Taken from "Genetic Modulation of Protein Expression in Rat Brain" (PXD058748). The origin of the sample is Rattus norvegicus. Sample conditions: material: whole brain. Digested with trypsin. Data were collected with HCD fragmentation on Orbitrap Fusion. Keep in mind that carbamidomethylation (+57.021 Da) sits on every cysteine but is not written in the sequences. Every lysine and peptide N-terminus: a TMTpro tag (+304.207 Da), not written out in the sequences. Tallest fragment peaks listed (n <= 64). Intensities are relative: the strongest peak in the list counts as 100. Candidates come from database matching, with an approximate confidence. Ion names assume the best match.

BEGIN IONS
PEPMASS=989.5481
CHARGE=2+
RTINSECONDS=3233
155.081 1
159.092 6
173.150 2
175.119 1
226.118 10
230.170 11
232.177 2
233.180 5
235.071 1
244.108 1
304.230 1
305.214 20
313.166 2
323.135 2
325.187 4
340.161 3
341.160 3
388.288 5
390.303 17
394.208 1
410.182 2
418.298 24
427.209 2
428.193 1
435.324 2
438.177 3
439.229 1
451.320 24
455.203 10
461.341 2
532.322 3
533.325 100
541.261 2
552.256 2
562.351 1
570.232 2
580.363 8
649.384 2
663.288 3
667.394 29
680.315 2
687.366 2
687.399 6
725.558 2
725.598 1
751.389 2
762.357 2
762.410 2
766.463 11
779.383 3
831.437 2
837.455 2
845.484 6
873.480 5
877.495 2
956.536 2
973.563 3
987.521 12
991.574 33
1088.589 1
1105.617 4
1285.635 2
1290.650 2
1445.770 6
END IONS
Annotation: 533.325 -> b2 | 991.574 -> y6 | 667.394 -> y3 | 418.298 -> b1 | 451.320 -> y1 | 305.214 -> intact tag | 390.303 -> a1 | 987.521 -> b6 | 766.463 -> y4 | 455.203 -> int(PGWN) | 226.118 -> int(PQ) | 580.363 -> y2 | 687.399 -> b4 | 845.484 -> a5 | 1445.770 -> y10 | 159.092 -> immonium W | 873.480 -> b5 | 325.187 -> int(PQV) | 1105.617 -> y7 | 973.563 -> y6-H2O | 341.160 -> int(PGW) | 340.161 -> int(NPQ) | 649.384 -> y3-H2O | 680.315 -> int(PGWNPQ) | 552.256 -> int(PGWNP) | 541.261 -> int(PQVSE) | 877.495 -> y5-NH3 | 439.229 -> int(NPQV) | 1088.589 -> y7-NH3 | 244.108 -> int(GW) | 155.081 -> int(PG) | 562.351 -> y2-H2O
Leading candidate: LDPGWNPQVSEK (very high, 99%)
Modified residues: only the fixed ones | Precursor mass error: -0.0 ppm | Share of listed intensity explained: 82% | Cleavages seen: 9 of 11 | Source protein: Acyl-CoA-binding domain-containing protein 6 (Acbd6, Q5RJK8) | Protein positions: 121-132